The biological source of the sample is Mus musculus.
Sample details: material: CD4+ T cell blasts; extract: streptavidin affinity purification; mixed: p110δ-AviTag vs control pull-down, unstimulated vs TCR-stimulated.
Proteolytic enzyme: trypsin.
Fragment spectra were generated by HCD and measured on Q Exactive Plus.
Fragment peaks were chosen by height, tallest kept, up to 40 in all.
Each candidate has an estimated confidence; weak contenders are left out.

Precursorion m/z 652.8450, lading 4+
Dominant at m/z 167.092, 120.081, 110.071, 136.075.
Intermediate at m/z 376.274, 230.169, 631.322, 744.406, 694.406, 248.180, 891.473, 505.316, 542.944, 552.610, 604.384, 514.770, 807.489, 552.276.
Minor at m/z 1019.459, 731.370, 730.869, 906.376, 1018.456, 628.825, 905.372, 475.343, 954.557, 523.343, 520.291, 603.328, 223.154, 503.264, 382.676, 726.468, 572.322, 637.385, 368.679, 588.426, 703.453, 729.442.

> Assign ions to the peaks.
376.274: y1 | 523.343: y2 | 637.385: y3 | 694.406: y4 | 807.489: y5 | 954.557: y6 | 603.328: y8++ | 503.264: b3 | 631.322: b4 | 744.406: b5 | 891.473: b6 | 514.770: b7++ | 628.825: b9++ | 730.869: b11++ | 552.276: b12+++ | 110.071: imm H | 120.081: imm F | 230.169: whole tag | 552.610: b12+++ isotope | 731.370: b11++ isotope

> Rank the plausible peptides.
[TMT6plex]-ESGQLFHIDFGH[Carbamidomethyl]FLGNFK[TMT6plex]
Confidence: 90%

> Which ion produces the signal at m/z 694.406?
For m/z 694.406, the assignment is y4: the last 4 residues (GNFK), charge 1+.

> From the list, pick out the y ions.
y1, y2, y3, y4, y5, y6 and y8.

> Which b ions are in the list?
b3, b4, b5, b6, b7, b9, b11 and b12.